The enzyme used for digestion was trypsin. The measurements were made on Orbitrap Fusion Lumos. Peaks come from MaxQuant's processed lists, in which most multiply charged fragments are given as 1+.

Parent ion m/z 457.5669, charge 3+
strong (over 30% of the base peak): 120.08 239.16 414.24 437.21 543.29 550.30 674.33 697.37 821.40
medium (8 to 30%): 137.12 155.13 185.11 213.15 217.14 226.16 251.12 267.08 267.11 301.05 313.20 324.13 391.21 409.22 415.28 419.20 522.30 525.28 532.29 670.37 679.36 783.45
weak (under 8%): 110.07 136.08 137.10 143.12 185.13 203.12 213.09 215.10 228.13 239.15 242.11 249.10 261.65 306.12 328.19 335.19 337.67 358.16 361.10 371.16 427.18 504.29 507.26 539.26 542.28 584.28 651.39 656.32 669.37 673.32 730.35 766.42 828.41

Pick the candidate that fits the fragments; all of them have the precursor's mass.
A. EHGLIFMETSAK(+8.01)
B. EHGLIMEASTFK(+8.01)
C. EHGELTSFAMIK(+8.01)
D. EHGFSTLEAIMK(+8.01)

(A)
Matched ions (b and y): 14 for A, 6 for B, 3 for C and 3 for D.

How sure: 0.99
Fragment annotation: 110.07: imm. H, 120.08: imm. F, 137.12: y1-H2O, 155.13: y1, 226.16: y2, 249.10: b2-H2O, 267.11: b2, 306.12: b3-H2O, 313.20: y3, 324.13: b3, 337.67: y6(2+), 409.22: a4, 414.24: y4, 419.20: b4-H2O, 437.21: b4, 522.30: a5, 525.28: y5-H2O, 532.29: b5-H2O, 543.29: y5, 550.30: b5, 656.32: y6-H2O, 669.37: a6, 674.33: y6, 679.36: b6-H2O, 697.37: b6, 821.40: y7, 828.41: b7